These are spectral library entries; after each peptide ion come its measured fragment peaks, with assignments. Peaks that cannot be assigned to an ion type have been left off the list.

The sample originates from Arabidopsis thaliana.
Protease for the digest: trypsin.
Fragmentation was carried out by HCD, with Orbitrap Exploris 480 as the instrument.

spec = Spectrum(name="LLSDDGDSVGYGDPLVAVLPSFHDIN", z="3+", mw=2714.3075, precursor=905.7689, Mz=np.array([1504.6821,1294.5477,1276.5287,1211.6426,1122.4967,1112.5780,1041.5405,959.4341,942.4725,902.4117,884.3997,829.3867,812.3577,732.3335,716.3054,697.3336,645.2999,584.2487,498.2291,469.2207,415.1967,400.1629,393.1428,381.2509,310.2134,253.0946,227.1764,213.1602,211.1449,199.1811,187.1084,185.1653,183.1499,171.1134,136.0762,133.0610,120.0812]), relInt=np.array([0.23,0.54,0.10,0.10,0.07,0.25,0.15,0.09,0.37,0.17,0.13,1.00,0.09,0.07,0.07,0.45,0.07,0.37,0.20,0.11,0.13,0.07,0.13,0.09,0.13,0.08,0.13,0.08,0.36,0.16,0.46,0.07,0.46,0.09,0.23,0.09,0.62]), label=["b15","b13","b13-H2O","y11","b11","y10","y9","b10","y8","b9","b9-H2O","y7","y7-NH3","y6","b7","internal-PSFHDI","y5","internal-PSFHD","y4","internal-PSFH","y7^2","internal-FHD","internal-GYGD","internal-PLVA","internal-PLV","internal-HD","b2","internal-LV","internal-PL","a2","internal-SV","internal-LV-CO","internal-PL-CO","internal-VA","immonium Y","y1","immonium F"])
Confidence in the match: 0.90

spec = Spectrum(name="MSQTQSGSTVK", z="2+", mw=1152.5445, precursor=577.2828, Mz=np.array([1022.5143,1005.4921,1004.5025,935.4824,918.4570,917.4686,807.4231,789.4136,706.3751,689.3491,688.3631,502.7556,491.2841,459.2393,448.1872,434.2626,430.1774,404.2162,395.2094,347.2300,347.1394,344.6857,329.1288,317.1465,299.1360,246.1821,230.1144,219.0806,216.0986,212.1038,201.0699,198.0880,191.0855,147.1133,130.0867,129.1027]), relInt=np.array([0.48,0.12,0.12,0.22,0.23,0.07,1.00,0.08,0.39,0.25,0.08,0.10,0.23,0.29,0.05,0.07,0.05,0.03,0.04,0.08,0.06,0.04,0.18,0.06,0.06,0.09,0.10,0.17,0.20,0.07,0.05,0.03,0.33,0.24,0.09,0.08]), label=["y10","y10-NH3","y10-H2O","y9","y9-NH3","y9-H2O","y8","y8-H2O","y7","y7-NH3","y7-H2O","y10-H2O^2","y5","y9-H2O^2","b4","y4","b4-H2O","y8^2","y8-H2O^2","y3","b3","y7-H2O^2","b3-H2O","internal-SQT","internal-SQT-H2O","y2","internal-QT","b2","internal-SQ","internal-QT-H2O","b2-H2O","internal-SQ-H2O","a2","y1","y1-NH3","y1-H2O"])
Confidence in the match: 0.90

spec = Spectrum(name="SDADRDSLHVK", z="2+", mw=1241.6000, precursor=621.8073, Mz=np.array([1096.5040,1068.5085,1023.5232,997.4354,980.4092,979.4242,969.4373,860.3763,842.3658,837.4594,832.3811,747.2921,719.2971,698.3843,660.2598,612.8031,583.3571,548.7554,545.2324,539.7502,520.7787,512.2675,511.7731,499.2213,490.2157,427.7466,383.2408,338.1829,246.1817,237.1351,228.1711,209.1401,203.0667,175.0717,147.1130,130.0865,129.1025]), relInt=np.array([0.09,0.08,0.02,0.51,0.02,0.01,0.13,1.00,0.05,0.01,0.21,0.08,0.01,0.02,0.10,0.08,0.04,0.16,0.02,0.01,0.24,0.01,0.01,0.84,0.04,0.08,0.09,0.02,0.32,0.08,0.05,0.05,0.05,0.02,0.24,0.10,0.18]), label=["b10","a10","y9-NH3","b9","b9-NH3","b9-H2O","a9","b8","b8-H2O","y7-NH3","a8","b7","a7","y6","b6","precursor-H2O^2","y5","b10^2","b5","b10-H2O^2","y9^2","y9-NH3^2","y9-H2O^2","b9^2","b9-H2O^2","y7^2","y3","internal-SLH","y2","internal-HV","y2-H2O","internal-HV-CO","b2","a2","y1","y1-NH3","y1-H2O"])
Confidence in the match: 0.99

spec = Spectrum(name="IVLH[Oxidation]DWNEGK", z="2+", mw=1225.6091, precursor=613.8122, Mz=np.array([1113.5358,1014.4657,997.4456,996.4616,901.3821,894.4522,884.3544,748.3267,731.3026,633.3008,568.2540,557.2705,548.2682,481.2437,479.2990,447.2207,430.1949,416.1572,366.2153,333.1772,315.1674,302.1146,301.1305,273.1357,267.1462,244.0942,213.1604,204.1349,187.1077,186.1242,185.1654,159.0923,147.1131,130.0865,129.1025]), relInt=np.array([0.23,0.85,0.07,0.04,0.26,0.02,0.13,0.15,0.02,0.12,0.02,0.16,0.03,0.02,0.02,0.11,0.02,0.02,0.03,0.06,0.06,0.02,0.03,0.03,0.02,0.02,0.40,0.14,0.02,0.04,1.00,0.02,0.12,0.05,0.14]), label=["y9","y8","y8-NH3","y8-H2O","y7","b7","y7-NH3","y6","y6-NH3","y5","internal-LH[Oxidation]DW","y9^2","y9-H2O^2","internal-VLH[Oxidation]D","b4","y4","y4-NH3","internal-DWN","internal-VLH[Oxidation]","y3","y3-H2O","internal-DW","internal-WN","internal-WN-CO","internal-LH[Oxidation]","internal-NE","b2","y2","y2-NH3","y2-H2O","a2","immonium W","y1","y1-NH3","y1-H2O"])
Confidence in the match: 0.90

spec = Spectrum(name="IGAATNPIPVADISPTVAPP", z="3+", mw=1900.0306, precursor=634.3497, Mz=np.array([1302.7159,1233.6852,1120.6093,738.4158,721.3918,720.4072,710.4220,625.3318,608.3071,593.3301,583.3101,528.2792,511.2518,510.2680,496.2799,414.2357,396.2246,383.1930,369.2144,325.1881,313.1891,298.1772,286.1405,284.1605,280.1667,268.1666,242.1506,213.1239,201.1243,199.1082,197.1295,181.0976,171.1136,169.1336,169.0978,141.1025]), relInt=np.array([0.02,0.01,0.05,0.11,0.04,0.03,0.02,0.07,0.04,0.02,0.07,0.18,0.10,0.06,0.04,0.02,0.03,0.15,0.06,0.02,0.02,0.03,0.03,0.05,0.04,0.04,0.02,1.00,0.03,0.04,0.04,0.07,0.05,0.05,0.04,0.02]), label=["b14-H2O","b13","b12","b8","b8-NH3","b8-H2O","a8","b7","b7-NH3","internal-PIPVAD","internal-PVADIS","b6","b6-NH3","b6-H2O","internal-PVADI","b5","b5-H2O","internal-PVAD","internal-PTVA","internal-NPI","b4","internal-ISP","internal-VAD","y3","internal-ISP-H2O","internal-PVA","b3","y2","internal-IS","internal-PT","internal-PV","internal-PT-H2O","b2","internal-PV-CO","internal-AP","internal-AP-CO"])
Confidence in the match: 0.99